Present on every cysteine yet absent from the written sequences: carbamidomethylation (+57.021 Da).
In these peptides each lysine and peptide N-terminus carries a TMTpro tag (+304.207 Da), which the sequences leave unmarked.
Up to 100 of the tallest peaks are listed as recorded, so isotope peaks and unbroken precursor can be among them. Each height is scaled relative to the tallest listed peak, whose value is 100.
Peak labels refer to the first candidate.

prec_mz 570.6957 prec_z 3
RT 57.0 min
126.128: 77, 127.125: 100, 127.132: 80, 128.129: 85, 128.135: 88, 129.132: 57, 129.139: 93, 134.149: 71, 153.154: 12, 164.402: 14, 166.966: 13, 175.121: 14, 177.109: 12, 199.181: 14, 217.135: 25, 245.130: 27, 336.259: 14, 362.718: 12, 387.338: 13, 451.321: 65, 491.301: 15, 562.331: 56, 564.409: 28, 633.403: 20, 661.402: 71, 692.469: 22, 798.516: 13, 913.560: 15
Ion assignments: reporter 126.128; reporter 127.125; reporter 127.132; reporter 128.129; reporter 128.135; reporter 129.132; reporter 129.139; reporter 134.149; int. PF-CO 217.135; int. PF 245.130; y1 451.321; b1 491.301; b2 562.331; y2 564.409; a3 633.403; b3 661.402; y3 692.469
Candidate: WAVPFIQIK - 0.99
Modified residues: only the fixed ones
Calculated monoisotopic mass: 1709.0525 Da
Precursor mass error: +7.4 ppm
Matched intensity: 87%
Cleavages seen: 6 of 8
Species: Mus musculus
Precursor neutral mass: 1709.065 Da

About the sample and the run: Sample from Mus musculus. Experimental condition: material: medial prefrontal cortex. The proteins underwent trypsin digestion. The experiment used Orbitrap Fusion Lumos as its mass spectrometer.